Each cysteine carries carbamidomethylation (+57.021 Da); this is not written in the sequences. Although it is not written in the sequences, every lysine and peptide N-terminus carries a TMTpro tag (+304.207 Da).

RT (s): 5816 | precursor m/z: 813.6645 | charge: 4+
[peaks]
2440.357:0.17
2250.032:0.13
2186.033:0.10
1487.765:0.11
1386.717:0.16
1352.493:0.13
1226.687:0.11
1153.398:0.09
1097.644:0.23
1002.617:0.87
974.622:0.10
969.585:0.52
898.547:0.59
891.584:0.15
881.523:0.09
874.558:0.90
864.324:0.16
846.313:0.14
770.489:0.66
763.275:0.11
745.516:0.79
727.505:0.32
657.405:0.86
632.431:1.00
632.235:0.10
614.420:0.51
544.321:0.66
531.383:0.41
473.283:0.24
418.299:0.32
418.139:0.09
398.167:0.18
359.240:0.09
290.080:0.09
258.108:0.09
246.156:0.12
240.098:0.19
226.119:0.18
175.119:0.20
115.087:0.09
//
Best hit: LLTLEQPQGDSM[Oxidation]MTCEQAQLLANLAR 50%; else LLTLEQPQGDSMM[Oxidation]TCEQAQLLANLAR 45%
Too few site-determining ions to place the modification firmly.
Measured neutral mass: 3250.629 Da
Fragment assignments, taking the likeliest candidate: 175.119: y1; 246.156: y2; 359.240: y3; 473.283: y4; 544.321: y5; 657.405: y6; 770.489: y7; 898.547: y8; 969.585: y9; 1097.644: y10; 1226.687: y11; 1386.717: y12; 1487.765: y13; 2250.032: y20; 418.299: b1; 531.383: b2; 632.431: b3; 745.516: b4; 874.558: b5; 1002.617: b6; 881.523: y8-NH3; 2186.033: y20-CH4SO; 614.420: b3-H2O; 727.505: b4-H2O; 974.622: a6; 226.119: internal QP; 240.098: internal EQ-H2O; 258.108: internal EQ; 290.080: internal CE; 398.167: internal PQGD; 418.139: internal CEQ; 632.235: internal PQGDSM[Oxidation]

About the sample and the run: Material from Rattus norvegicus was analysed. Sample details: material: hippocampus; time: aged (70 weeks old at start); tmt mix: ethanol gavage and water gavage rats; fraction: 4. Enzyme: trypsin. Instrument of acquisition: Q Exactive HF.